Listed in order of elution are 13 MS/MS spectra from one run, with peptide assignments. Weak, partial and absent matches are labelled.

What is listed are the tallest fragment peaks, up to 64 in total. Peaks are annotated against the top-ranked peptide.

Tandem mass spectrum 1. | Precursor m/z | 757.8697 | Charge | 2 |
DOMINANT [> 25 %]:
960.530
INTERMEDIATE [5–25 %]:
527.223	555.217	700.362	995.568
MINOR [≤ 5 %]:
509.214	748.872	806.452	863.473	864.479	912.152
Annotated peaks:
- 806.45: y8
- 863.47: y9
- 960.53: y10
- 700.36: y15^2+
- 555.22: b6
- 527.22: a6
- 748.87: p-H2O^2+
- 864.48: y9 13C
Peptide call: DGTSGHPGPIGPP(+15.99)GPR
Estimated probability: 30%
Close rivals: none
Neutral mass: 1513.725 Da

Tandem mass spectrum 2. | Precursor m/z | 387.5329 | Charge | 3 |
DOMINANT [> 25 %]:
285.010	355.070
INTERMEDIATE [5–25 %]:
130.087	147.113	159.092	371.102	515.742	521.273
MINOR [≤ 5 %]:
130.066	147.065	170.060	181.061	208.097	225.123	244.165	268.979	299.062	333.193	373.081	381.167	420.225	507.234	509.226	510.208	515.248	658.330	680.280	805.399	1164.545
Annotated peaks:
- 147.11: y1
- 333.19: y2
- 420.23: y3
- 521.27: y4
- 658.33: y5
- 805.40: y6
- 130.09: y1-NH3
- 515.25: y8-H2O^2+
- 515.74: y8-NH3^2+
- 225.12: b2-NH3
- 159.09: immonium W
Peptide call: IQNFHTSWK
Estimated probability: 99%
Close rivals: none
Mods: none
Backbone bonds with an ion: 6 of 8
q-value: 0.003
Neutral mass: 1159.577 Da
Stretches of unproven order: I1-N3

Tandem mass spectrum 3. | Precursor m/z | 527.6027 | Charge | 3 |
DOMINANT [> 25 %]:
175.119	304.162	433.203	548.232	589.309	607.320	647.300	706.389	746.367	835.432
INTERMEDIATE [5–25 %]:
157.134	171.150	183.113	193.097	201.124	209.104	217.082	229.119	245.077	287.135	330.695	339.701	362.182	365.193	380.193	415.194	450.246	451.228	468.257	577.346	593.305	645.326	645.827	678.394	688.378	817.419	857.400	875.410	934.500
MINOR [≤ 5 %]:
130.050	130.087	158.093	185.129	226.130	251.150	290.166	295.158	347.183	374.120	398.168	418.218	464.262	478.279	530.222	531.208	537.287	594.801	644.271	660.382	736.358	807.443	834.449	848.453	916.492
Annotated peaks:
- 175.12: y1
- 304.16: y2
- 433.20: y3
- 548.23: y4
- 647.30: y5
- 746.37: y6
- 875.41: y7
- 380.19: b3
- 451.23: b4
- 607.32: b5
- 706.39: b6
- 835.43: b7
- 418.22: b7^2+
- 934.50: b8
- 158.09: y1-NH3
- 287.14: y2-NH3
- 415.19: y3-H2O
- 530.22: y4-H2O
- 531.21: y4-NH3
- 857.40: y7-H2O
- 362.18: b3-H2O
- 589.31: b5-H2O
- 295.16: b5-H2O^2+
- 688.38: b6-H2O
- 817.42: b7-H2O
- 916.49: b8-H2O
- 678.39: a6
- 201.12: internal VE-CO
- 209.10: internal HA
- 217.08: internal DE-CO
- 229.12: internal VE
- 245.08: internal DE
- 251.15: internal LH
- 365.19: internal HAK(+27.99)
- 374.12: internal DEE
- 464.26: internal HAK(+27.99)V
- 478.28: internal LHAK(+27.99)
Peptide call: ELHAK(+27.99)VEVVDEER
Estimated probability: 90%
Close rivals: none
Mods: formylation on K5
Backbone bonds with an ion: 10 of 12
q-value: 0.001
Neutral mass: 1579.786 Da
Stretches of unproven order: E1-H3

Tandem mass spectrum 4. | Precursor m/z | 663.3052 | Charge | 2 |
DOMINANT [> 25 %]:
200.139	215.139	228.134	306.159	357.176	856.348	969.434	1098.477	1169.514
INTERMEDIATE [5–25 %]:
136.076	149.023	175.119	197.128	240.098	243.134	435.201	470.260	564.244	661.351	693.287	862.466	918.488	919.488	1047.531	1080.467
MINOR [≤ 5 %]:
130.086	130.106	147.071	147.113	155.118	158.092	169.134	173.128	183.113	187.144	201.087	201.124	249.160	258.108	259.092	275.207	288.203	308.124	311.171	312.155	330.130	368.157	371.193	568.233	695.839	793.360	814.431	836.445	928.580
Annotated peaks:
- 175.12: y1
- 306.16: y2
- 435.20: y3
- 564.24: y4
- 693.29: y5
- 856.35: y6
- 969.43: y7
- 1098.48: y8
- 1169.51: y9
- 228.13: b2
- 357.18: b3
- 470.26: b4
- 158.09: y1-NH3
- 1080.47: y8-H2O
- 200.14: a2
- 201.09: internal AE
- 215.14: internal EL-CO
- 243.13: internal EL
- 259.09: internal EE
- 136.08: immonium Y
Peptide call: (+57.02)-VAELYEEEMR
Estimated probability: 80%
Close rivals: none
Neutral mass: 1324.596 Da

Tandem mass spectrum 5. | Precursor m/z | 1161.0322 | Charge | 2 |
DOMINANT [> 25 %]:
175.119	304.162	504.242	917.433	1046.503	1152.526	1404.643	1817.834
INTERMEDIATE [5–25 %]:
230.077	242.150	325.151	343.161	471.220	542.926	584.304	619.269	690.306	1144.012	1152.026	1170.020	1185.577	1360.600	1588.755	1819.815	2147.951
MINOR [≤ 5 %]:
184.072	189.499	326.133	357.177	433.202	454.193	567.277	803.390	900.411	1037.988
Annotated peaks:
- 175.12: y1
- 304.16: y2
- 433.20: y3
- 504.24: y4
- 619.27: y5
- 690.31: y6
- 803.39: y7
- 917.43: y8
- 1046.50: y18^2+
- 230.08: b2
- 343.16: b3
- 471.22: b4
- 584.30: b5
- 1404.64: b12
- 1817.83: b16
- 900.41: y8-NH3
- 1037.99: y18-NH3^2+
- 325.15: b3-H2O
- 326.13: b3-NH3
- 454.19: b4-NH3
- 567.28: b5-NH3
- 1152.03: p-H2O^2+
- 1152.53: p-NH3^2+
- 242.15: internal LQ
- 357.18: internal DLQ
Peptide call: NDLQLQVQAEQDNLADAEER and a sodium ion in place of a proton (+21.982 Da), position not fixed by the fragments
Estimated probability: 90%
Close rivals: none
Neutral mass: 2320.050 Da

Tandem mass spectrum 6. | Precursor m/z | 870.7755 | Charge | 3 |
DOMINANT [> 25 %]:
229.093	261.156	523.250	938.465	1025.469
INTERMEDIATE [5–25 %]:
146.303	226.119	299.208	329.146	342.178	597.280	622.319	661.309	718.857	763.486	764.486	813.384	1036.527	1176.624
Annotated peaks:
- 261.16: y2
- 523.25: y4
- 622.32: y5
- 1176.62: y10
- 229.09: b2
- 342.18: b3
- 597.28: b10^2+
- 661.31: b11^2+
- 938.47: b16^2+
- 329.15: internal QEA
Peptide call: NNIDKLEGDH(+57.02)QLIQEALVFDNK
Estimated probability: 20%
Close rivals: NNIDKLE(+57.02)GDHQLIQEALVFDNK, probability 5%
The site of the modification is ambiguous.
Neutral mass: 2609.305 Da

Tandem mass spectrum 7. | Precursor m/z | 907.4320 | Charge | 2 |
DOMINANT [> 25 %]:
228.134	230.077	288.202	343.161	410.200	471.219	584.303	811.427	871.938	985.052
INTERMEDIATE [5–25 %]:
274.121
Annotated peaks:
- 230.08: b2
- 343.16: b3
- 471.22: b4
- 584.30: b5
- 811.43: b7
- 228.13: internal QV
Peptide call: NDLQLQVQAEQDNLAD
Estimated probability: 90%
Close rivals: none
Mods: none
Backbone bonds with an ion: 5 of 15
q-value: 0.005
Neutral mass: 1812.849 Da
Stretches of unproven order: N1-D2, Q6-V7, Q8-D16

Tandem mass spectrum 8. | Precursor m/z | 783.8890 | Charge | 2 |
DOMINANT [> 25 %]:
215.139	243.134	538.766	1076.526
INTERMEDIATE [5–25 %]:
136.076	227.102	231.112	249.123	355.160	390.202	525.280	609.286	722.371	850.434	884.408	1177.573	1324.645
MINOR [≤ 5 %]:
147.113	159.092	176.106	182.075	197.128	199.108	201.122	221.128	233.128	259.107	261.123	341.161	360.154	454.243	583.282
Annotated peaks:
- 147.11: y1
- 609.29: y4
- 722.37: y5
- 850.43: y6
- 1076.53: y8
- 538.77: y8^2+
- 1177.57: y9
- 1324.65: y10
- 243.13: b2
- 390.20: b3
- 215.14: a2
- 199.11: internal TP
- 221.13: internal FT-CO
- 227.10: internal PE
- 231.11: internal FT-H2O
- 249.12: internal FT
- 355.16: internal PEQ
Peptide call: IEFTPEQIE(+57.02)EFK
Estimated probability: 35%
Close rivals: IEFTPEQIEE(+57.02)FK, probability 35%
The site of the modification is ambiguous.
Neutral mass: 1565.763 Da

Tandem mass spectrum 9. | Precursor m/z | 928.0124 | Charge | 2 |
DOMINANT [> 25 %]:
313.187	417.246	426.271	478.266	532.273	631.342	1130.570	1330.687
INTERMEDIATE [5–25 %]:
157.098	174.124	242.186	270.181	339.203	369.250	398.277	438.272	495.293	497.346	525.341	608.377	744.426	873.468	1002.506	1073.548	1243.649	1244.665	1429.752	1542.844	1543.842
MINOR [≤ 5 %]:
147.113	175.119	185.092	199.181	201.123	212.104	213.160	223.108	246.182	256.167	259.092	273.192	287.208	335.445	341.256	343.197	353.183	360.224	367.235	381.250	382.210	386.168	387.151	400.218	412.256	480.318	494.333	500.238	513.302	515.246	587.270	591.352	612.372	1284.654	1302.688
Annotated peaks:
- 147.11: y1
- 246.18: y2
- 360.22: y3
- 417.25: y4
- 532.27: y5
- 631.34: y6
- 744.43: y7
- 873.47: y8
- 1002.51: y9
- 1073.55: y10
- 1130.57: y11
- 1243.65: y12
- 1330.69: y13
- 1429.75: y14
- 1542.84: y15
- 157.10: b2
- 313.19: b3
- 426.27: b4
- 525.34: b5
- 612.37: b6
- 343.20: y3-NH3
- 400.22: y4-NH3
- 515.25: y5-NH3
- 398.28: a4
- 497.35: a5
- 201.12: internal SI
- 213.16: internal LV
- 242.19: internal K(+27.99)L-CO
- 256.17: internal VK(+27.99)
- 259.09: internal EE
- 270.18: internal K(+27.99)L
- 369.25: internal VK(+27.99)L
- 386.17: internal VDGN
- 387.15: internal GAEE
- 1543.84: y15 13C
Peptide call: GVK(+27.99)LVSIGAEEIVDGNVK
Estimated probability: 90%
Close rivals: none
Mods: formylation on K3
Backbone bonds with an ion: 16 of 17
Neutral mass: 1854.010 Da
Stretches of unproven order: G1-V2

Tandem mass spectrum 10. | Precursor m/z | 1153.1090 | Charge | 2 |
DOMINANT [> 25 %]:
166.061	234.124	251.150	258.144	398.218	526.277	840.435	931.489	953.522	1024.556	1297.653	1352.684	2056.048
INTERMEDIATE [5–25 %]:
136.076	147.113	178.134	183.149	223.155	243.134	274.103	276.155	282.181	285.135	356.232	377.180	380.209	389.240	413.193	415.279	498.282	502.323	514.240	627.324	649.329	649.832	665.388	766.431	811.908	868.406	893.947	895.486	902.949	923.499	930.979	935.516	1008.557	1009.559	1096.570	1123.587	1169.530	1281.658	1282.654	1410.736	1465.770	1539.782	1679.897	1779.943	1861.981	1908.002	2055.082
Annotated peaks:
- 147.11: y1
- 276.16: y2
- 389.24: y3
- 502.32: y4
- 665.39: y5
- 766.43: y6
- 895.49: y7
- 1008.56: y8
- 1123.59: y9
- 1281.66: y11
- 1352.68: y12
- 1465.77: y13
- 1779.94: y16
- 1908.00: y18
- 2055.08: y19
- 1096.57: y20^2+
- 251.15: b2
- 398.22: b3
- 526.28: b5
- 627.32: b6
- 840.44: b8
- 953.52: b9
- 1024.56: b10
- 1297.65: b13
- 649.33: b13^2+
- 1410.74: b14
- 1539.78: b15
- 258.14: y2-H2O
- 380.21: b3-H2O
- 935.52: b9-H2O
- 811.91: b16-H2O^2+
- 223.16: a2
- 498.28: a5
- 243.13: internal IE
- 274.10: internal SAD
- 285.14: internal HF
- 377.18: internal FGAT
- 413.19: internal HFGA
- 136.08: immonium Y
- 649.83: b13^2+ 13C
Peptide call: IHFGATGK(+27.99)LASADIETYLLEK
Estimated probability: 90%
Close rivals: none
Mods: formylation on K8
Backbone bonds with an ion: 17 of 20
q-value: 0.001
Neutral mass: 2304.203 Da
Stretches of unproven order: G4-A5, G7-K8, S11-A12

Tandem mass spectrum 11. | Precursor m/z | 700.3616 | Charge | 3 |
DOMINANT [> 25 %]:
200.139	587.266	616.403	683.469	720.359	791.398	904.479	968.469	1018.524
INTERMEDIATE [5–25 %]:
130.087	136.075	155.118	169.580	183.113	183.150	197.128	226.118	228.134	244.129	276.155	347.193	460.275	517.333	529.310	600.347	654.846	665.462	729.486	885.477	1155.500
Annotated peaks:
- 276.16: y2
- 347.19: y3
- 460.28: y4
- 720.36: y6
- 791.40: y7
- 904.48: y8
- 1018.52: y9
- 587.27: b5
- 968.47: b9
- 654.85: b12^2+
- 130.09: y1-NH3
- 200.14: internal NI-CO
- 228.13: internal NI
- 244.13: internal N(+0.98)K
Peptide call: LN(+0.98)KDDPIGNINLAMEIAEK
Estimated probability: 50%
Close rivals: LNKDDPIGN(+0.98)INLAMEIAEK, probability 15%
The site of the modification is ambiguous.
Neutral mass: 2098.063 Da

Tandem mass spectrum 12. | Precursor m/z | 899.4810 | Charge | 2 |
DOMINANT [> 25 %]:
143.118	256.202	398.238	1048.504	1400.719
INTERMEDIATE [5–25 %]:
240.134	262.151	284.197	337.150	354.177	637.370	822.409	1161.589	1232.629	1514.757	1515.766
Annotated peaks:
- 262.15: y2
- 822.41: y7
- 1048.50: y9
- 1161.59: y10
- 1232.63: y11
- 1400.72: y13
- 1514.76: y14
- 284.20: b2
- 398.24: b3
- 637.37: b6
- 143.12: a1
- 256.20: a2
- 240.13: internal PAA
- 354.18: internal NPAA
- 1515.77: y14 13C
Peptide call: (+57.02)-ILNPAAIPEGQFIDSR
Estimated probability: 35%
Close rivals: none
Neutral mass: 1796.947 Da

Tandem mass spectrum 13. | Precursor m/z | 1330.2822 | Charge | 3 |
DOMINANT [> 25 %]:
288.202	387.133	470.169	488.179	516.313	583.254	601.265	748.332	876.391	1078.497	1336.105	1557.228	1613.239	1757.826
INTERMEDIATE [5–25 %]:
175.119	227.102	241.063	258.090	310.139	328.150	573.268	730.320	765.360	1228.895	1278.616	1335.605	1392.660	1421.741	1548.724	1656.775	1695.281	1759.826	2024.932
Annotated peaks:
- 175.12: y1
- 288.20: y2
- 516.31: y4
- 1078.50: y8
- 1278.62: y10
- 1392.66: y11
- 1656.78: y13
- 1757.83: y14
- 1557.23: y27^2+
- 258.09: b2
- 387.13: b3
- 488.18: b4
- 601.27: b5
- 748.33: b6
- 876.39: b7
- 470.17: b4-H2O
- 583.25: b5-H2O
- 730.32: b6-H2O
- 573.27: a5
- 227.10: internal PE
- 310.14: internal PET-H2O
- 328.15: internal PET
Peptide call: C(+57.02)PETLFQPSFIGMESAGIHETTYNSIMK(+27.99)C(+57.02)DIDIR
Estimated probability: 40%
Close rivals: none
Neutral mass: 3987.825 Da

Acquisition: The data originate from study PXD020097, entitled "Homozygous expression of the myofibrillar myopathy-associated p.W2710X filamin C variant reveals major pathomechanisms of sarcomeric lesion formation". Sample origin: Mus musculus. Sample details: material: soleus muscle fiber sarcoplasm, laser-microdissected; extract: tryptic digest. The digest was prepared with trypsin. Tandem mass spectra were obtained on Q Exactive.